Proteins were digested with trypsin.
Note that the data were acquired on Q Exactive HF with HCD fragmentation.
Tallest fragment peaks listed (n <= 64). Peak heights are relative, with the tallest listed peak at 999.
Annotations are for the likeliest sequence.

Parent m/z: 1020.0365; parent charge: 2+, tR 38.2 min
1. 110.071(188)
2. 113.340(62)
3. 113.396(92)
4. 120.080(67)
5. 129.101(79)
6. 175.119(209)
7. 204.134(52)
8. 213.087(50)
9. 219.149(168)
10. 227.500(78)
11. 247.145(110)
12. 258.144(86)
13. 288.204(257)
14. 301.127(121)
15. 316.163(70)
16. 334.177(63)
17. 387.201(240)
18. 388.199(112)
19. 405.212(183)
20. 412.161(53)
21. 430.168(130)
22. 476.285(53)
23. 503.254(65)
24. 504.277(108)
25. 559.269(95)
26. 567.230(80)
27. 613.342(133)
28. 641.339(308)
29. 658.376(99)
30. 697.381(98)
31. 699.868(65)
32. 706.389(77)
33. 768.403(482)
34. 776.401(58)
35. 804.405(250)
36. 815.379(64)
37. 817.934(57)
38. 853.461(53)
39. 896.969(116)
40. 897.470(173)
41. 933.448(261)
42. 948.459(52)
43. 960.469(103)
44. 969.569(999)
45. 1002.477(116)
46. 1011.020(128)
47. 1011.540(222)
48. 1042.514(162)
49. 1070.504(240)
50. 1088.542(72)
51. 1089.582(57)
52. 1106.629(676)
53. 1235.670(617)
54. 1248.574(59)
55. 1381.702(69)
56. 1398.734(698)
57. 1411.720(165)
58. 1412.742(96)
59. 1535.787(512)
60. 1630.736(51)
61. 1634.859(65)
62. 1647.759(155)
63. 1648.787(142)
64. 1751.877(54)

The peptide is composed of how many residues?
17 residues in total.

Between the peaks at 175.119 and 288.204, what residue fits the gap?
It works out to 113.085, which fits leucine or isoleucine (L/I) (residue mass 113.084).

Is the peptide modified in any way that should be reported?
None to report.

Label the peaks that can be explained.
{"imm H": 110.071, "imm F": 120.080, "y1": 175.119, "a2": 219.149, "b2": 247.145, "int(VSA)": 258.144, "y2": 288.204, "int(HY)": 301.127, "b3-H2O": 316.163, "b3": 334.177, "b4-H2O": 387.201, "b4": 405.212, "int(HYE-H2O)": 412.161, "int(HYE)": 430.168, "y8-H2O++": 476.285, "b5": 504.277, "int(HYEH)": 567.230, "a6": 613.342, "b6": 641.339, "y5": 658.376, "y11++": 699.868, "y12++": 768.403, "b7": 804.405, "y13++": 817.934, "y14++": 853.461, "y15++": 896.969, "y15++ isotope": 897.470, "b8": 933.448, "y8": 969.569, "prec-H2O++": 1011.020, "prec-NH3++": 1011.540, "a9": 1042.514, "b9": 1070.504, "y9": 1106.629, "y10": 1235.670, "b12": 1381.702, "y11": 1398.734, "y12": 1535.787, "y13": 1634.859, "b15": 1751.877}

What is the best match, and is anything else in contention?
FVSAVHYEHPTIQIELR
Certainty: secure

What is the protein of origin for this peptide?
Tumor-associated calcium signal transducer 2 (TACSTD2, F1MSN2), residues 186 to 202.

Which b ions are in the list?
b2, b3, b4, b5, b6, b7, b8, b9, b12 and b15.

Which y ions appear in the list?
y1, y2, y5, y8, y9, y10, y11, y12, y13, y14 and y15.